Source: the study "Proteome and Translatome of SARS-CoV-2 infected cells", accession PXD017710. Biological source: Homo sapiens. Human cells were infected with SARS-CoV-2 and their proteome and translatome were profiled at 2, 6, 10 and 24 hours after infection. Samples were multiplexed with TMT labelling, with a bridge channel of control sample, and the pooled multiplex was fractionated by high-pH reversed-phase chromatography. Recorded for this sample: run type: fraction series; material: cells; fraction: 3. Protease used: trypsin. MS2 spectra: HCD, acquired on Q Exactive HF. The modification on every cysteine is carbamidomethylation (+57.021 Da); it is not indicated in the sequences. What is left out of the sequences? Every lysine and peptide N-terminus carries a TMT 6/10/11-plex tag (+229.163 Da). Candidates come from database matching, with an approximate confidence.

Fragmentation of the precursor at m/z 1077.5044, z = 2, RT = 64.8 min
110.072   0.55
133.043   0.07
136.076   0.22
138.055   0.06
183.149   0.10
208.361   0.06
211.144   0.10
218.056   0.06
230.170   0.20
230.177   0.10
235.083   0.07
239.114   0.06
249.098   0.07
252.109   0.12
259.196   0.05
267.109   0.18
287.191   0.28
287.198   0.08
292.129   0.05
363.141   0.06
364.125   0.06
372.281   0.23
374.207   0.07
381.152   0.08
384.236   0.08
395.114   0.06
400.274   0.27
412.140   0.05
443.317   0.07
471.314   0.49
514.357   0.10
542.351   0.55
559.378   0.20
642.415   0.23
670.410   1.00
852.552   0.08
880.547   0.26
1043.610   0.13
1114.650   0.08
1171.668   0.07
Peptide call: GIAAQPLYAGYCNHENM(+15.99)
Reliability: strong, 90%
Runners-up: GIAAQPLYAGYCNH(+15.99)ENM (very weak, 5%)
These differ only in where the modification sits.
PTMs: oxidation on M17
Elemental formula: C90[13C]4H141N24[15N]O29S2
Calculated mass: 2152.9873 Da
Precursor mass error: +3.2 ppm
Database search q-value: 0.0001
Neutral mass: 2152.994 Da
Peaks accounted for, assuming the first: b1 287.191; b2 400.274; b3 471.314; b4 542.351; b5 670.410; b7 880.547; b8 1043.610; b9 1114.650; b10 1171.668; a1 259.196; a2 372.281; a3 443.317; a4 514.357; a5 642.415; a7 852.552; internal-PL-CO 183.149; internal-PL 211.144; internal-HE-CO 239.114; internal-HE-H2O 249.098; internal-NH 252.109; internal-HE 267.109; internal-YAG 292.129; internal-NHE-H2O 363.141; internal-PLY 374.207; internal-NHE 381.152; internal-CNH 412.140; H immonium 110.072; C(cam) immonium 133.043; Y immonium 136.076; intact tag 230.170